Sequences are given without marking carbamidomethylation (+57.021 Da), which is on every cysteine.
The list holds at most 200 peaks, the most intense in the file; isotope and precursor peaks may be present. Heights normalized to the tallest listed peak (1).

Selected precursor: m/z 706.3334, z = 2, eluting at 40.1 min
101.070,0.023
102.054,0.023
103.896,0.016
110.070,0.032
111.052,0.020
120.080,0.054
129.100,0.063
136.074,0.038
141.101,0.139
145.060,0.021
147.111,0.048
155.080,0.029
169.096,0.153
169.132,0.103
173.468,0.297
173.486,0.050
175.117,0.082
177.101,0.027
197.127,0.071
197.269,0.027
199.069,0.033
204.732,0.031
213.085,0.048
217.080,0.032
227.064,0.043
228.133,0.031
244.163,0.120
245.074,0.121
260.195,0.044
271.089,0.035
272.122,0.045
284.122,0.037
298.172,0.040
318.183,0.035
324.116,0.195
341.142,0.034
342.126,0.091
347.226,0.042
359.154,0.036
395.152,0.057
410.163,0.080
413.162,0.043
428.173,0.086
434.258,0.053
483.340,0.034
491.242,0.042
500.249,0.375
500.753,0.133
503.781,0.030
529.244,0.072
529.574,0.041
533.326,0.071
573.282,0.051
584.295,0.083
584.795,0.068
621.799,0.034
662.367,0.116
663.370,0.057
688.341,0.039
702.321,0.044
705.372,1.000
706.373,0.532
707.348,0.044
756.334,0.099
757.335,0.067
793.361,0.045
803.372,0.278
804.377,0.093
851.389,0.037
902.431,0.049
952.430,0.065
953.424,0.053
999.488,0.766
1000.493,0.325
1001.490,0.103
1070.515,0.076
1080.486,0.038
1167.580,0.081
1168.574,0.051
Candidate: EDPAPVTEAEEPK
How sure: 99%
Modifications: none
Molecular formula: C60H94N14O25
Theoretical neutral mass: 1410.6515 Da
Error: +0.6 ppm
Matched intensity: 52%
Observed mass: 1410.652 Da
Marked peaks:
102.054	a1
129.100	y1-H2O
141.101	PA-CO internal
147.111	y1
169.096	PA internal
169.132	PV-CO internal
197.127	PV internal
213.085	DP internal
217.080	a2
227.064	b2-H2O
244.163	y2
245.074	b2
284.122	DPA internal
298.172	PVT internal
324.116	b3-H2O
342.126	b3
395.152	b4-H2O
413.162	b4
491.242	y9-H2O++
500.249	y9++
500.753	y9++ isotope
573.282	y5
584.295	y11++
584.795	y11++ isotope
702.321	y6
803.372	y7
804.377	y7 isotope
902.431	y8
999.488	y9
1000.493	y9 isotope
1001.490	y9 2nd isotope
1070.515	y10
1167.580	y11
1168.574	y11 isotope

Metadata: Organism(s): Labeo rohita. Sample conditions: material: intestine tissue; treatment: vehicle (PBS injection); time: 48 hours post infection. Enzyme used for proteolysis: trypsin. Data were collected with HCD fragmentation on Orbitrap Fusion.